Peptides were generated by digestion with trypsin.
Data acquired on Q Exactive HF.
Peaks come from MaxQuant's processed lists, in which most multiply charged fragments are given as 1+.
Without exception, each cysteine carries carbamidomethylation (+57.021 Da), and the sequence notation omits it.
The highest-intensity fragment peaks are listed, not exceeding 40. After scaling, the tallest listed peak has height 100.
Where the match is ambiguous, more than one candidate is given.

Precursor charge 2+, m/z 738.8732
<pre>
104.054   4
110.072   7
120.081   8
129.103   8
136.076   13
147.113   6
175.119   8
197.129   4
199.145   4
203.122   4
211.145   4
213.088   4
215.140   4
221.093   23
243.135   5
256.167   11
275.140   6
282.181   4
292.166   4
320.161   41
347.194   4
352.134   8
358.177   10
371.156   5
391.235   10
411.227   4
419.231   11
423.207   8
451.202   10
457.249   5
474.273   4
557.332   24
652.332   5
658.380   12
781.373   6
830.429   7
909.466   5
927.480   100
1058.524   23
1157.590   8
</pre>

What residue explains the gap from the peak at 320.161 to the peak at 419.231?
Taking the difference yields 99.070, in agreement with valine (V), residue mass 99.068.

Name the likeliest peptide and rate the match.
YGVVMPGDTPLAEK
Confidence: 0.99
Not ruled out: none in contention

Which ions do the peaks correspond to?
147.113 (y(1)), 347.194 (y(3)), 557.332 (y(5)), 658.380 (y(6)), 830.429 (y(8)), 927.480 (y(9)), 1058.524 (y(10)), 1157.590 (y(11)), 221.093 (b(2)), 320.161 (b(3)), 419.231 (b(4)), 129.103 (y(1)-H2O), 909.466 (y(9)-H2O), 292.166 (a(3)), 391.235 (a(4)), 199.145 (int. VV), 211.145 (int. PL), 256.167 (int. GVV), 282.181 (int. PLA), 371.156 (int. PGDT), 411.227 (int. PLAE), 104.054 (immonium M), 136.076 (immonium Y)

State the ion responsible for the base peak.
That peak, m/z 927.480, is y(9): the last 9 residues (PGDTPLAEK), charge 1+.

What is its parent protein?
Carrier domain-containing protein (SRIMR7_40035, A0ABY3ZDI2), residues 53 to 66.